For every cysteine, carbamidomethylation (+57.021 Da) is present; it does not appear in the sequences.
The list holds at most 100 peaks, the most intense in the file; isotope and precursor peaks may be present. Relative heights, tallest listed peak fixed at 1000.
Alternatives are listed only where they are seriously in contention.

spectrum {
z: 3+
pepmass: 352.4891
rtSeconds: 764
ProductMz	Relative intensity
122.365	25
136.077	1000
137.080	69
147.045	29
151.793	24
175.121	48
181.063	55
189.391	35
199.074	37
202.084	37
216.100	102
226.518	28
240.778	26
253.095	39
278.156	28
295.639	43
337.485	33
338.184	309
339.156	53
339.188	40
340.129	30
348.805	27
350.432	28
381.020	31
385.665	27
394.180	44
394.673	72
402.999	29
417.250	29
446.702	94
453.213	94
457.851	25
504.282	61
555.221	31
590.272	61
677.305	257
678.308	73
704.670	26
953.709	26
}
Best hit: YSQSHDYR (confidence 0.99)
Molecular formula: C45H62N14O16 | Theoretical neutral mass: 1054.4468 Da | Explained intensity: 78% | Cleavages seen: 6 of 7 | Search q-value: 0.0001 | Source protein: Xaa-Pro aminopeptidase 3 (LOC113494580, A0A7E5VKQ5) | Protein positions: 142-149 | Taxon: Trichoplusia ni | Precursor neutral mass: 1054.445 Da | Stretches of unproven order: S2-Q3
Matched peaks: [(136.077, "imm. Y"), (338.184, "y2"), (677.305, "y5"), (216.100, "int. SQ"), (453.213, "y3"), (446.702, "y7²⁺"), (678.308, "y5 13C"), (394.673, "y6-NH3²⁺"), (137.080, "imm. Y 13C"), (590.272, "y4"), (339.156, "y5²⁺"), (175.121, "y1"), (394.180, "y6-H2O²⁺"), (295.639, "y4²⁺"), (339.188, "y2 13C"), (253.095, "int. HD"), (340.129, "int. SHD")]

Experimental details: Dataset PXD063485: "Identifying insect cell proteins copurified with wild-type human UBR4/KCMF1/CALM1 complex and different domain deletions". Species of origin: Trichoplusia ni. Recorded for this sample: strain: High Five cells; material: purified recombinant human UBR4/KCMF1/CALM1 complex with copurified insect proteins; extract: HisTrap affinity and size-exclusion purification. Digestion protease: trypsin. Instrument: Orbitrap Exploris 480, HCD.